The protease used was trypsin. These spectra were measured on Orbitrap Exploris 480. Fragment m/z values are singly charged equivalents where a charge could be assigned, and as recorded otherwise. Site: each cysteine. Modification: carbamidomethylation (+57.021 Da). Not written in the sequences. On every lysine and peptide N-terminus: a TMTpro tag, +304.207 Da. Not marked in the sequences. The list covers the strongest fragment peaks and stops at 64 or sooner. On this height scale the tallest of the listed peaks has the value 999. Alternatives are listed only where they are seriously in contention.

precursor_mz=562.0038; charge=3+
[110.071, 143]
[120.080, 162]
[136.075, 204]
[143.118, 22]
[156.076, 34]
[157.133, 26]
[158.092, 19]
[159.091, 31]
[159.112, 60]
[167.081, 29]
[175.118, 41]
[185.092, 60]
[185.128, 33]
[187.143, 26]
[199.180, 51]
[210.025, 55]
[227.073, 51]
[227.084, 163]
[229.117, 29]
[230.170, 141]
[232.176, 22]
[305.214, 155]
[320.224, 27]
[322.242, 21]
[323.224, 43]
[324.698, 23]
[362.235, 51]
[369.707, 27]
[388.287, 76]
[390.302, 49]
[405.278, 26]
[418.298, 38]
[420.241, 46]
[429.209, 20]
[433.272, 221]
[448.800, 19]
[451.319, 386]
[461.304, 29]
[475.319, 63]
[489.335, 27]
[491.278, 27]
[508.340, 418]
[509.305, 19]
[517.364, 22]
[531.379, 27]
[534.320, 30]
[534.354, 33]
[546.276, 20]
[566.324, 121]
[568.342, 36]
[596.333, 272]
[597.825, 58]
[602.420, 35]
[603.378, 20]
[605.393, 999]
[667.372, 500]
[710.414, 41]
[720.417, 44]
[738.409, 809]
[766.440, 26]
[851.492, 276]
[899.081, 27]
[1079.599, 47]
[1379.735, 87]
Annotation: 451.319 -> y1 +K, 508.340 -> y2 +G, 605.393 -> y3 +P, 720.417 -> y4 +D, 433.272 -> b1 +Q, 596.333 -> b2 +Y, 667.372 -> b3 +A, 738.409 -> b4 +A, 851.492 -> b5 +L, 1079.599 -> b7 +LD, 405.278 -> a1, 568.342 -> a2, 710.414 -> a4, 157.133 -> int(AL-CO), 185.128 -> int(AL), 229.117 -> int(LD), 136.075 -> Y immonium, 305.214 -> cleaved tag
Proposed peptide: QYAALLDPGK
Reliability: 99%
Runners-up: none in contention
PTMs: only the fixed ones
Mass error: +2.6 ppm
Cleavages seen: 9 of 9
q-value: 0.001
Measured neutral mass: 1682.990 Da